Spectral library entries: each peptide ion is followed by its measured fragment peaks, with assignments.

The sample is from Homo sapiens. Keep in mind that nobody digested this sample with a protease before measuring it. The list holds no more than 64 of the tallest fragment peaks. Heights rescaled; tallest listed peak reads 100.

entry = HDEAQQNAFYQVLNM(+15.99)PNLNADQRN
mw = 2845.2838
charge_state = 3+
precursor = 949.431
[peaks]
mz[120.08]=5 (F immonium),
mz[124.68]=3,
mz[127.63]=6,
mz[127.67]=4,
mz[127.94]=4,
mz[136.08]=17 (Y immonium),
mz[136.52]=4,
mz[152.14]=4,
mz[227.27]=5,
mz[227.30]=4,
mz[227.40]=4,
mz[253.09]=9 (b2),
mz[256.13]=4,
mz[292.13]=13 (YQ internal),
mz[347.54]=5,
mz[375.28]=5,
mz[412.17]=6 (b7++),
mz[417.22]=20 (y3),
mz[447.69]=12 (b8++),
mz[511.59]=6,
mz[521.26]=11 (y9++),
mz[521.48]=5,
mz[550.07]=6,
mz[586.26]=7 (y5-NH3),
mz[602.76]=10 (b10++),
mz[603.27]=10 (y5),
mz[622.61]=6,
mz[658.88]=6,
mz[709.30]=12 (b6),
mz[716.32]=13 (b12++),
mz[718.34]=7,
mz[735.45]=8,
mz[735.87]=6,
mz[736.42]=8,
mz[736.85]=8,
mz[894.38]=38 (b8),
mz[928.44]=11,
mz[929.11]=7,
mz[969.46]=7,
mz[1041.50]=100 (y9),
mz[1043.48]=10,
mz[1149.81]=9,
mz[1188.54]=12 (y10),
mz[1204.51]=13 (b10),
mz[1239.58]=8,
mz[1302.59]=16 (y11),
mz[1303.58]=9,
mz[1332.57]=12 (b11),
mz[1414.20]=8,
mz[1415.67]=12 (y12),
mz[1431.63]=17 (b12),
mz[1432.63]=24 (b12 isotope),
mz[1805.78]=20 (b15),
mz[1846.93]=9,
mz[2040.60]=12,
mz[2043.19]=11
Posterior probability: 99%

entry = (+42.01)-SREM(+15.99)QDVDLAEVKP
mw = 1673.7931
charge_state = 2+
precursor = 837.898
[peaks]
mz[127.86]=4,
mz[129.10]=83,
mz[136.08]=4,
mz[157.22]=3,
mz[191.60]=4,
mz[201.09]=6 (AE internal),
mz[226.88]=4,
mz[228.17]=15 (VK internal),
mz[244.17]=16 (y2),
mz[300.15]=5 (DLA internal),
mz[323.43]=4,
mz[371.56]=4,
mz[374.89]=6,
mz[375.07]=5,
mz[375.60]=4,
mz[375.75]=6,
mz[510.71]=1,
mz[510.91]=3,
mz[602.27]=10 (b10++),
mz[734.91]=5,
mz[735.82]=8,
mz[789.88]=8,
mz[805.32]=9 (b6),
mz[806.41]=3,
mz[904.39]=6 (b7),
mz[1019.41]=79 (b8),
mz[1019.81]=11,
mz[1132.50]=51 (b9),
mz[1149.66]=11,
mz[1150.71]=9,
mz[1203.54]=16 (b10),
mz[1260.66]=8,
mz[1268.58]=16 (b11-CH4SO),
mz[1332.57]=100 (b11),
mz[1367.64]=13,
mz[1368.65]=16,
mz[1431.64]=62 (b12),
mz[1433.61]=9,
mz[1610.81]=23
Posterior probability: 99%

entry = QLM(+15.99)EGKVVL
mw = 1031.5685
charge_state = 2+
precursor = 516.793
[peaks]
mz[120.08]=33,
mz[124.04]=23,
mz[129.10]=87,
mz[132.10]=43 (y1),
mz[136.08]=39,
mz[143.12]=17,
mz[169.13]=13,
mz[171.15]=15,
mz[173.13]=20,
mz[188.04]=17,
mz[195.08]=13,
mz[197.13]=28,
mz[199.14]=14,
mz[202.08]=11,
mz[205.06]=37,
mz[214.16]=38 (a2),
mz[224.14]=11 (b2-H2O),
mz[229.16]=16,
mz[231.17]=35 (y2),
mz[239.09]=17,
mz[242.15]=15 (b2),
mz[246.18]=36,
mz[277.09]=16,
mz[301.14]=19,
mz[315.16]=14 (EGK internal),
mz[372.16]=37 (b3-NH3),
mz[378.71]=19,
mz[383.70]=27,
mz[428.24]=40,
mz[442.24]=19 (b8-H2O++),
mz[442.30]=22,
mz[443.12]=12,
mz[461.14]=21,
mz[462.21]=12 (M(+15.99)EGK internal),
mz[501.20]=17 (b4-NH3),
mz[511.30]=11,
mz[555.39]=11,
mz[558.22]=18 (b5-NH3),
mz[561.27]=22,
mz[563.30]=12,
mz[573.24]=17,
mz[591.25]=12,
mz[644.40]=10 (y6),
mz[660.34]=11,
mz[682.35]=47,
mz[685.34]=22 (b6-H2O),
mz[686.36]=12,
mz[693.40]=10,
mz[702.40]=13,
mz[703.36]=12,
mz[721.39]=13,
mz[757.43]=14,
mz[767.38]=12,
mz[769.35]=10,
mz[784.40]=50 (b7-H2O),
mz[785.39]=100 (b7-NH3),
mz[791.44]=57 (y7),
mz[802.41]=20 (b7),
mz[829.42]=18,
mz[840.93]=10,
mz[864.42]=20,
mz[884.45]=22 (b8-NH3),
mz[950.56]=35,
mz[1014.56]=91
Posterior probability: 99%

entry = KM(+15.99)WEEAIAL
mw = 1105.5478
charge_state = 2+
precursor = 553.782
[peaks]
mz[120.08]=7,
mz[127.56]=2,
mz[127.82]=2,
mz[129.10]=7,
mz[132.10]=39 (y1),
mz[136.08]=4,
mz[143.12]=7,
mz[151.87]=2,
mz[152.14]=2,
mz[157.13]=12,
mz[159.09]=3 (W immonium),
mz[163.32]=2,
mz[169.13]=2,
mz[171.11]=2,
mz[173.13]=6,
mz[175.44]=2,
mz[185.13]=9 (y2-H2O),
mz[197.16]=2,
mz[203.14]=59 (y2),
mz[207.39]=2,
mz[224.01]=2,
mz[225.16]=2,
mz[227.05]=2,
mz[227.23]=2,
mz[227.39]=2,
mz[241.09]=2,
mz[246.18]=3,
mz[276.14]=2 (b2),
mz[277.16]=2,
mz[287.23]=2,
mz[287.70]=2,
mz[334.12]=2 (M(+15.99)W internal),
mz[360.65]=3 (b5++),
mz[374.95]=3,
mz[375.68]=2,
mz[387.17]=2 (b6-H2O++),
mz[396.17]=5 (b6++),
mz[462.22]=3 (b3),
mz[499.27]=2,
mz[511.02]=3,
mz[511.10]=3,
mz[511.33]=3,
mz[516.21]=5 (WEEA internal),
mz[591.26]=4 (b4),
mz[629.29]=4,
mz[710.32]=3,
mz[720.30]=21 (b5),
mz[727.33]=12,
mz[736.42]=3,
mz[736.94]=3,
mz[748.32]=3,
mz[773.33]=7 (b6-H2O),
mz[791.34]=100 (b6),
mz[812.43]=3,
mz[822.42]=4,
mz[840.43]=19,
mz[876.42]=7 (a7),
mz[877.44]=3,
mz[904.43]=44 (b7),
mz[911.45]=8,
mz[975.46]=15 (b8),
mz[1149.83]=4
Posterior probability: 99%